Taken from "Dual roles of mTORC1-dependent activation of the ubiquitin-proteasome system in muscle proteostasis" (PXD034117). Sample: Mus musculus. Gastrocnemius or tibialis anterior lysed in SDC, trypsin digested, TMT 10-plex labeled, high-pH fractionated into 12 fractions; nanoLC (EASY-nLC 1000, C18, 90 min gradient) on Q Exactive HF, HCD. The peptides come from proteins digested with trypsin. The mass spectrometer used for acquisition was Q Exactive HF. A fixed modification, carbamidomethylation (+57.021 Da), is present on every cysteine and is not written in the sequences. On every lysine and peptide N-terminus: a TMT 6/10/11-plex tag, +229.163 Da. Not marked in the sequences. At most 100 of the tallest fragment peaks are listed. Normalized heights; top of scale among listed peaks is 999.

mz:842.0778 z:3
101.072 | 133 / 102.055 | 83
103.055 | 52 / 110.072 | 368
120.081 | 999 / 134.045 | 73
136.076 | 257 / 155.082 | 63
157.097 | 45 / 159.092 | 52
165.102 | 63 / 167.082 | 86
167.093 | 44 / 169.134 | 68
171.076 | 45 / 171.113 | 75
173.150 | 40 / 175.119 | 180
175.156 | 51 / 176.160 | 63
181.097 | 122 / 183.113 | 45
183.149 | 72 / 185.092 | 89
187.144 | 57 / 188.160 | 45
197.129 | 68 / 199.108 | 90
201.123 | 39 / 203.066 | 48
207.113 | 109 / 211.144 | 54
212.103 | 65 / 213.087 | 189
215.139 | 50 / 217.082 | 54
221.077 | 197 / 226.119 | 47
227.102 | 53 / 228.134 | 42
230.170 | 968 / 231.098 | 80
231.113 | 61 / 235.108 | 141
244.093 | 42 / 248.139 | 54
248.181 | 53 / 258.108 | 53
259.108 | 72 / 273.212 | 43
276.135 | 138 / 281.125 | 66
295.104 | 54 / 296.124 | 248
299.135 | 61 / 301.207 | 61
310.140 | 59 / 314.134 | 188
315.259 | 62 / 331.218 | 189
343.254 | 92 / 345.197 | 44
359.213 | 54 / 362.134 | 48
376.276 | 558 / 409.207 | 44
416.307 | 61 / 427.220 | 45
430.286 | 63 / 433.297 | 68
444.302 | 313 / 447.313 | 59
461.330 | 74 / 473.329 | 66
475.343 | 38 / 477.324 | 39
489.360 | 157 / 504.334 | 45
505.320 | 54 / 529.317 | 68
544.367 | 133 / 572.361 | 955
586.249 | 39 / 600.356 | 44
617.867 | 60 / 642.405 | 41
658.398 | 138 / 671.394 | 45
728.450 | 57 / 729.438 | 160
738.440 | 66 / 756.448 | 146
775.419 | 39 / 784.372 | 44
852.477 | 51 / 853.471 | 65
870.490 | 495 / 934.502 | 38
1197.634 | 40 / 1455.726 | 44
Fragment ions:
134.05  y1 +D
221.08  y2 +S
331.22  b1 +T
444.30  b2 +L
572.36  b3 +Q
756.45  b5 +PS
870.49  b6 +N
1197.63  b9 +PTE
1455.73  b12 +GSN
203.07  y2-18
738.44  b5-18
852.48  b6-18
853.47  b6-17
416.31  a2
544.37  a3
728.45  a5
281.13  int(PSN-18)
296.12  int(PDT-18)
299.14  int(PSN)
314.13  int(PDT)
427.22  int(PDTL)
586.25  int(PTEGSN)
101.07  immonium Q
102.06  immonium E
120.08  immonium F
230.17  intact tag
Match: TLQPSNPTEGSNPDTLFQFSD [probable]
Precursor error: +5.8 ppm
Explained intensity: 49%
Cleavages seen: 9 of 20
Organism: Mus musculus
Measured neutral mass: 2523.212 Da
Residues whose order the peaks leave open: P4-S5, P7-E9, G10-N12, P13-F19